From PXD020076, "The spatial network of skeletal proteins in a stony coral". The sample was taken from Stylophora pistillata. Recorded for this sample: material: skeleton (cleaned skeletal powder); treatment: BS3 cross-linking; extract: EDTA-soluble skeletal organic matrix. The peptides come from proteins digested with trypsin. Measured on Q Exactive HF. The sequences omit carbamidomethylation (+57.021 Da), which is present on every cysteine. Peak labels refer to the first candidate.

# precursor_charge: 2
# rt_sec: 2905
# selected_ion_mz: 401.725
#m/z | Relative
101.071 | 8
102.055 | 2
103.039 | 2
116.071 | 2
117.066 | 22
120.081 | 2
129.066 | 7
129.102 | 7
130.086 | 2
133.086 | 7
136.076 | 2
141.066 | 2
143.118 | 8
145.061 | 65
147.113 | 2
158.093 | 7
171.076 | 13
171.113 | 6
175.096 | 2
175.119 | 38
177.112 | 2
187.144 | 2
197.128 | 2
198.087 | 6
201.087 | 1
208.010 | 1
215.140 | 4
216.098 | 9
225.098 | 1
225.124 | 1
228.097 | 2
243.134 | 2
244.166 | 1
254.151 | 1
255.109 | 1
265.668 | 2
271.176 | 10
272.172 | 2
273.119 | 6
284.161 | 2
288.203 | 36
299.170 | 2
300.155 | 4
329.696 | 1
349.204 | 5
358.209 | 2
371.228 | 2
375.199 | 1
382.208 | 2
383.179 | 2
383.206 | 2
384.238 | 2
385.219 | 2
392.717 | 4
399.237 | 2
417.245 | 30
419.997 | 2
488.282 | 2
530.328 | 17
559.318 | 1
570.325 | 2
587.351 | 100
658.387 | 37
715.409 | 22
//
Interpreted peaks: 175.12 (y1); 288.20 (y2); 417.25 (y3); 530.33 (y4); 265.67 (y4 2+); 587.35 (y5); 658.39 (y6); 329.70 (y6 2+); 715.41 (y7); 358.21 (y7 2+); 145.06 (b2); 216.10 (b3); 273.12 (b4); 158.09 (y1-NH3); 271.18 (y2-NH3); 399.24 (y3-H2O); 570.33 (y5-NH3); 349.20 (y7-H2O 2+); 198.09 (b3-H2O); 255.11 (b4-H2O); 117.07 (a2); 392.72 (precursor-H2O 2+); 101.07 (internal GA-CO); 129.07 (internal GA); 143.12 (internal GL-CO); 171.11 (internal GL); 215.14 (internal LE-CO); 225.12 (internal LE-H2O); 243.13 (internal LE); 299.17 (internal GAGL); 300.16 (internal GLE); 102.06 (E immonium)
Suggested sequence: SGAGLELR
Chance of being right: 99%
Alternatives: none in contention
Formula: C33H59N11O12 | Theoretical neutral mass: 801.4345 Da | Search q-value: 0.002 | Taxon: Stylophora pistillata | Neutral mass: 801.435 Da | Residues the ladder does not order: none